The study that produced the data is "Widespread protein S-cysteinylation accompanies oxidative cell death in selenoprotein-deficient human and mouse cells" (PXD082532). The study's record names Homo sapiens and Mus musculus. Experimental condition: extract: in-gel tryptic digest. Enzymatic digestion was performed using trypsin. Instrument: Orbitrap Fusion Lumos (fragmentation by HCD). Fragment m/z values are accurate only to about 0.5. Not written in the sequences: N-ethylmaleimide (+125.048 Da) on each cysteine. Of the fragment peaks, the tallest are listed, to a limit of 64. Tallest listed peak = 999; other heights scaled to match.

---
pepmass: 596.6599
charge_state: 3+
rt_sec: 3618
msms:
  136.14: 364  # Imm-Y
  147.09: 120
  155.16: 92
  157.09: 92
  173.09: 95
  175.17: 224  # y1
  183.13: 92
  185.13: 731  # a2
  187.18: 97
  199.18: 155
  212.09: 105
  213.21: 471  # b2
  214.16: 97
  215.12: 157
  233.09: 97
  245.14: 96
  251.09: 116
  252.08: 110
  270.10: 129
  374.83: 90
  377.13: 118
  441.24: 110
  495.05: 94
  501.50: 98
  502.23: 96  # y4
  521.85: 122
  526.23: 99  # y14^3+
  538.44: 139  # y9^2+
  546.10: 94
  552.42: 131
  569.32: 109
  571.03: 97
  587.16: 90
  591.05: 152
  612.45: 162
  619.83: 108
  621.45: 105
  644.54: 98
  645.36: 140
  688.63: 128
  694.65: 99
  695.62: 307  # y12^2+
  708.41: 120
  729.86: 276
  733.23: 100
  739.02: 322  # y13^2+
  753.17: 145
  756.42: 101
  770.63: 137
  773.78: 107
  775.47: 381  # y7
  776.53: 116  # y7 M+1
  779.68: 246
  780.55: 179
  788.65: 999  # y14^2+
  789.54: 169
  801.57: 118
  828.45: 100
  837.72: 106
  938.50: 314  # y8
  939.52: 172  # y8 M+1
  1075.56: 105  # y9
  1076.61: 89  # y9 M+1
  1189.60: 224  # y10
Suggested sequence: LVVSTVNHYSSVVIDR
Chance of being right: 99%
Modified residues: none
Bond coverage: 9 of 15
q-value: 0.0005